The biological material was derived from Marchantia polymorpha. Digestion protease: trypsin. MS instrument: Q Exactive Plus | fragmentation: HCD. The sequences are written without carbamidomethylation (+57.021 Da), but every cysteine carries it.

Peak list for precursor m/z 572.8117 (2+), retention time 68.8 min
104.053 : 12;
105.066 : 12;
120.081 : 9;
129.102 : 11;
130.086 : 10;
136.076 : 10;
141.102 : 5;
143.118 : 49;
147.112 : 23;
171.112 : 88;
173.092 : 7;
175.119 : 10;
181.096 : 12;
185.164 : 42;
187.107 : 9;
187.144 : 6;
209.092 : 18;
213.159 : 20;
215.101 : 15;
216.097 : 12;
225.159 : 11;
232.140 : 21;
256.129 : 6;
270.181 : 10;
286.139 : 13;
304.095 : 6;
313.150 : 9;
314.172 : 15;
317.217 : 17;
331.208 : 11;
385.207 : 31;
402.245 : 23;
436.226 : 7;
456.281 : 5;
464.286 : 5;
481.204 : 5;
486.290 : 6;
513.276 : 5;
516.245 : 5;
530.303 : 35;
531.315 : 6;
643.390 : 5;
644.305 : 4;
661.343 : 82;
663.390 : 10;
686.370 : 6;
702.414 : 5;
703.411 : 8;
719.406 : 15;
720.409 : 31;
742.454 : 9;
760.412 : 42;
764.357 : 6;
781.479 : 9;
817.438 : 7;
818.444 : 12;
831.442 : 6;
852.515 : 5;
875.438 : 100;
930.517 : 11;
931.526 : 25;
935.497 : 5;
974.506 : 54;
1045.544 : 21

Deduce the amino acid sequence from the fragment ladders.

With m/z 572.8117 and charge 2+, the precursor has a neutral mass of 1143.609 Da.

We read the y series from the C-terminus, starting from water plus a proton (19.018):
y1 175.119: +156.101 = R
y2 232.140: +57.021 = G
y3 331.208: +99.068 = V
y4 402.245: +71.037 = A
y5 530.303: +128.058 = Q
y6 661.343: +131.040 = M
y7 760.412: +99.069 = V
y8 875.438: +115.026 = D
y9 974.506: +99.068 = V
y10 1045.544: +71.038 = A
From the last y ion to the whole peptide (MH+): 99.07 = V

b series, reading in from the N-terminus, initial value a proton (1.007):
b2 171.112: +170.105 = possibly A + V, or G + L/I (order not shown)
b3 270.181: +99.069 = V
b4 385.207: +115.026 = D

Spectrum assigned to VAVDVMQAVGR (calc. 1143.607 Da).

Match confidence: 99%
Marked peaks: 175.119 is y1 | 232.140 is y2 | 331.208 is y3 | 402.245 is y4 | 530.303 is y5 | 661.343 is y6 | 760.412 is y7 | 875.438 is y8 | 974.506 is y9 | 1045.544 is y10 | 171.112 is b2 | 270.181 is b3 | 385.207 is b4 | 513.276 is y5-NH3 | 143.118 is a2 | 187.107 is int VD-CO | 215.101 is int VD | 286.139 is int AVD | 314.172 is int VDV | 104.053 is M immonium
Likely also present: VIIDTAGGVLGK/2 at m/z 571.84, with 147.112 is y1 | 213.159 is b2 | 317.217 is y3 | 702.414 is y8 | 817.438 is y9 | 930.517 is y10